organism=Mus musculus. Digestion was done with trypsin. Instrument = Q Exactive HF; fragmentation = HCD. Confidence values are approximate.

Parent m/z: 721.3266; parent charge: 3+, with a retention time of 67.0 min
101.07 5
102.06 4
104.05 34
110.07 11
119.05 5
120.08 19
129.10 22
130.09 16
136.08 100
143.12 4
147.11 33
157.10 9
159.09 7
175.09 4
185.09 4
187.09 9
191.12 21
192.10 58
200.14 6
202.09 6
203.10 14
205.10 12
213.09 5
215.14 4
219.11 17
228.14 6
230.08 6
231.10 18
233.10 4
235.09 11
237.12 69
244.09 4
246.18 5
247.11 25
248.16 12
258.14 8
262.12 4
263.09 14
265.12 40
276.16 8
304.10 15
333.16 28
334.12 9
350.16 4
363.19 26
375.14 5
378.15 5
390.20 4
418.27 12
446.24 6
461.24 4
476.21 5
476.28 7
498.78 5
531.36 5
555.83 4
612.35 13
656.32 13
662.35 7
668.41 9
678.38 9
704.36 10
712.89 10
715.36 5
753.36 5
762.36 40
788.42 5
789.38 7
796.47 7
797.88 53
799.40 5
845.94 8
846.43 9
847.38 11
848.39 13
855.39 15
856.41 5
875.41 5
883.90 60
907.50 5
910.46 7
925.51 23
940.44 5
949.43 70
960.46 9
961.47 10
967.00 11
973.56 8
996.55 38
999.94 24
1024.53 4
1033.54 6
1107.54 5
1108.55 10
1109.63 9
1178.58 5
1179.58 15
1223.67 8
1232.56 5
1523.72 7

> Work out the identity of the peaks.
| m/z | ion |
|---|---|
| 147.11 | y1 |
| 276.16 | y2 |
| 363.19 | y3 |
| 662.35 | y5 |
| 1033.54 | y8 |
| 656.32 | y10++ |
| 1523.72 | y12 |
| 762.36 | y12++ |
| 797.88 | y13++ |
| 855.39 | y14++ |
| 883.90 | y15++ |
| 949.43 | y16++ |
| 999.94 | y17++ |
| 265.12 | b2 |
| 129.10 | y1-H2O |
| 130.09 | y1-NH3 |
| 258.14 | y2-H2O |
| 753.36 | y12-H2O++ |
| 247.11 | b2-H2O |
| 378.15 | b3-H2O |
| 237.12 | a2 |
| 185.09 | internal PD-CO |
| 205.10 | internal TM-CO |
| 213.09 | internal PD |
| 233.10 | internal TM |
| 244.09 | internal GDA |
| 304.10 | internal MGD |
| 101.07 | immonium Q |
| 102.06 | immonium E |
| 104.05 | immonium M |
| 136.08 | immonium Y |
| 159.09 | immonium W |

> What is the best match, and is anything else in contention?
#1 YTMGDAPDYDRSQWLSEK: 0.99